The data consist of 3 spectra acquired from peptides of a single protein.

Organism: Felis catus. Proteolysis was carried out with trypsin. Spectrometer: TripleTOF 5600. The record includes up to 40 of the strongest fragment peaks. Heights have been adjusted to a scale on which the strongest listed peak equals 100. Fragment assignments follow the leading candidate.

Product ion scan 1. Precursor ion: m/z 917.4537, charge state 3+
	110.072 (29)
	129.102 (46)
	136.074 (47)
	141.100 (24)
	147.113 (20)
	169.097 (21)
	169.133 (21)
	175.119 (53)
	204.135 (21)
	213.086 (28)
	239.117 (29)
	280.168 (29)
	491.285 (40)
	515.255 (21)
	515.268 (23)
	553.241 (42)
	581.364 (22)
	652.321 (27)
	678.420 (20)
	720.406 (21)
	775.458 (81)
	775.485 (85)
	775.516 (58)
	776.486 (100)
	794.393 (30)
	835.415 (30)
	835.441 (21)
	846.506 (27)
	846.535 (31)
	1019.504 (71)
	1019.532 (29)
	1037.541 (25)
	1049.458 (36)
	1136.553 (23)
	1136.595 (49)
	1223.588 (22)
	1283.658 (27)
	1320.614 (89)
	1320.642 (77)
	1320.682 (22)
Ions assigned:
- y1 +R, 175.119
- y5, 515.255
- y6 +H, 652.321
- y8 +AA, 794.393
- y13, 1223.588
- y14 +P, 1320.642
- b1 +(+304.21)-W, 491.285
- b3 +TQ, 720.406
- b4 +D, 835.415
- b6 +TT, 1037.541
- b7 +V, 1136.595
- b8 +F, 1283.658
- b6-H2O, 1019.504
- Imm-H, 110.072
Hits: {"(+304.21)-WTQDTTVFFPAGTEAAAHGAPDR": "very high, 99%"}

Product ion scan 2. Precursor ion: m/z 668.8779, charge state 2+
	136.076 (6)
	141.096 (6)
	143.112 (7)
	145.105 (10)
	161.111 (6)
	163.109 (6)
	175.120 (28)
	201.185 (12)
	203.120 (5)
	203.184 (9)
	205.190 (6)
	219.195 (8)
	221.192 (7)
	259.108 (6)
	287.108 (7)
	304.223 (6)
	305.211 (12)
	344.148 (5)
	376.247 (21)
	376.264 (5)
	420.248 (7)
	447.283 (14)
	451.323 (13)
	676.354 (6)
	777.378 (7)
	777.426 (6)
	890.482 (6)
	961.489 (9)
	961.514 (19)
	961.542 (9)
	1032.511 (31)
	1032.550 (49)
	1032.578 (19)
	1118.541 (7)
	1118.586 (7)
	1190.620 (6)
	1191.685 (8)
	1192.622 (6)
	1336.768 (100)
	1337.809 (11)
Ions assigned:
- y1 +R, 175.120
- y6, 676.354
- y7 +T, 777.378
- y8 +L, 890.482
- y9 +A, 961.514
- b1 +(+304.21)-A, 376.247
- b2 +A, 447.283
- tag ion, 305.211
Hits: {"(+304.21)-AALTLAMADR": "very high, 99%"}

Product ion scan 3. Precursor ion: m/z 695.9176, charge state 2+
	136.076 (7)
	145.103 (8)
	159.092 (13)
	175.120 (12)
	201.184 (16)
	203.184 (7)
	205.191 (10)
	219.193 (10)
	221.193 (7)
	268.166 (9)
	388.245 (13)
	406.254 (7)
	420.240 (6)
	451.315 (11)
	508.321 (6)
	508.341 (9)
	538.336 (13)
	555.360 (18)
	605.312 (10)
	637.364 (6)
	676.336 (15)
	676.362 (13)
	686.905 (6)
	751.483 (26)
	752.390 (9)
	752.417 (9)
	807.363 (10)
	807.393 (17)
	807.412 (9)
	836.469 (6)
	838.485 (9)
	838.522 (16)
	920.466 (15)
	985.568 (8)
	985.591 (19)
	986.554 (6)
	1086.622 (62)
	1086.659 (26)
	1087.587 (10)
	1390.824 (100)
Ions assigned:
- y1 +R, 175.120
- y5, 555.360
- y7 +PV, 751.483
- y8 +S, 838.522
- y9 +F, 985.591
- b1 +(+304.21)-T, 406.254
- b5, 836.469
- y5-NH3, 538.336
- prec-H2O++, 686.905
- int. PGL, 268.166
Hits: {"(+304.21)-TFSPVPGLLR": "very high, 99%"}

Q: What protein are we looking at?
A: IF rod domain-containing protein (SYNM, A0ABI7WH75).

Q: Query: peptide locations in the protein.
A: AALTLAMADR (281-290), TFSPVPGLLR (432-441), WTQDTTVFFPAGTEAAAHGAPDR (1166-1188).

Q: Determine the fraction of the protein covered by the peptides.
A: Coverage 3% (43/1266 residues).